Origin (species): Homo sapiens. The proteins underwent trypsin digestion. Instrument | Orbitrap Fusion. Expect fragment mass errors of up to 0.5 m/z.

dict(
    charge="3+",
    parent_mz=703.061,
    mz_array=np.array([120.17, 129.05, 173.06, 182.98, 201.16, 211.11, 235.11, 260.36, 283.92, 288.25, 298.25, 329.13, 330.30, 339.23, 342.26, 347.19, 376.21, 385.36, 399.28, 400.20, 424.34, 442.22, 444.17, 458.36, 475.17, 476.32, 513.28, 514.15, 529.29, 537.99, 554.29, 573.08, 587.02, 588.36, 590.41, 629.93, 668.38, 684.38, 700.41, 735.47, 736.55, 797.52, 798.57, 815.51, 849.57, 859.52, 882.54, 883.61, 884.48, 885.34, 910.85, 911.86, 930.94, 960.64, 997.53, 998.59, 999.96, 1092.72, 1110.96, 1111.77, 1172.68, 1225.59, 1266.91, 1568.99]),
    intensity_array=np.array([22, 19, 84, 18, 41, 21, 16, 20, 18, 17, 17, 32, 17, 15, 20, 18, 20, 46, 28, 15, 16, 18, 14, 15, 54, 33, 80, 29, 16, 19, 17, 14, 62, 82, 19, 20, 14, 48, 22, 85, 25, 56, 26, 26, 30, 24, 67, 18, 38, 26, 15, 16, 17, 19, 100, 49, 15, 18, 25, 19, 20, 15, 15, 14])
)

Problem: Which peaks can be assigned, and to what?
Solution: 120.17 -> immonium F; 129.05 -> y1-18; 173.06 -> a2; 201.16 -> b2; 260.36 -> y2; 298.25 -> b3; 347.19 -> y3; 475.17 -> y5; 588.36 -> y6; 668.38 -> b6; 735.47 -> y7; 736.55 -> y7+i; 882.54 -> y8; 883.61 -> y8+i; 884.48 -> b8; 885.34 -> b8+i; 997.53 -> y9 or b9; 1225.59 -> b11; 1568.99 -> y14

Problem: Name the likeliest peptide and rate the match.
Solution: SLPIKESEIIDFFLGASLK [0.99]

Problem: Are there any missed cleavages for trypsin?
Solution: The enzyme failed to cut after K5, giving a count of 1.